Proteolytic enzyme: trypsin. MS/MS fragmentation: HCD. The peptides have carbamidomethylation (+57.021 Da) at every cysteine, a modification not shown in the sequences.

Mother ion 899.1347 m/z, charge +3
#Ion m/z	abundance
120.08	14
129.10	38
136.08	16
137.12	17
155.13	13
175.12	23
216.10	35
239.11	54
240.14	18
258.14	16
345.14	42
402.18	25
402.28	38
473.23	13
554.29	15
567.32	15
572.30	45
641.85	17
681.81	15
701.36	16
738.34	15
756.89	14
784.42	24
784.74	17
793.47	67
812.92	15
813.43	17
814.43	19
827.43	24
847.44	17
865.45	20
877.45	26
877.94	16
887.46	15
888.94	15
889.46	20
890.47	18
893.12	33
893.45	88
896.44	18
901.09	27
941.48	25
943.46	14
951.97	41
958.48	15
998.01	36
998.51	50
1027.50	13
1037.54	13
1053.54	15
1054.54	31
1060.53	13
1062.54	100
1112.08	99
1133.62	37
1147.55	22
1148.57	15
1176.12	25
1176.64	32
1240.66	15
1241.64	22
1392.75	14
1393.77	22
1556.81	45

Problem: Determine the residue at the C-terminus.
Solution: Arginine, R.

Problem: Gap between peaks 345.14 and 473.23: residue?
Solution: With a residue mass of 128.09, lysine (K) matches the gap of 128.09.

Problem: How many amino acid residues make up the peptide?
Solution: It contains 22 residues.

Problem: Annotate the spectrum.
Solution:
- 175.12: y1
- 402.28: y3
- 793.47: y6
- 641.85: y10²⁺
- 812.92: y13²⁺
- 877.45: y14²⁺
- 941.48: y15²⁺
- 998.01: y16²⁺
- 1062.54: y17²⁺
- 1112.08: y18²⁺
- 1176.12: y19²⁺
- 784.42: y19³⁺
- 1240.66: y20²⁺
- 827.43: y20³⁺
- 865.45: y21³⁺
- 216.10: b2
- 345.14: b3
- 473.23: b4
- 572.30: b5
- 701.36: b6
- 814.43: b7
- 951.97: b16²⁺
- 1147.55: b19²⁺
- 890.47: y7-H2O
- 554.29: b5-H2O
- 943.46: b16-NH3²⁺
- 893.12: p-H2O³⁺
- 893.45: p-NH3³⁺
- 240.14: internal-EK-H2O
- 258.14: internal-EK
- 120.08: imm(F)
- 136.08: imm(Y)
- 813.43: y13²⁺+i
- 998.51: y16²⁺+i

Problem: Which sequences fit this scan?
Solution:
* TNEKVELQELNDRFAN[Deamidated]YIDKVR 0.95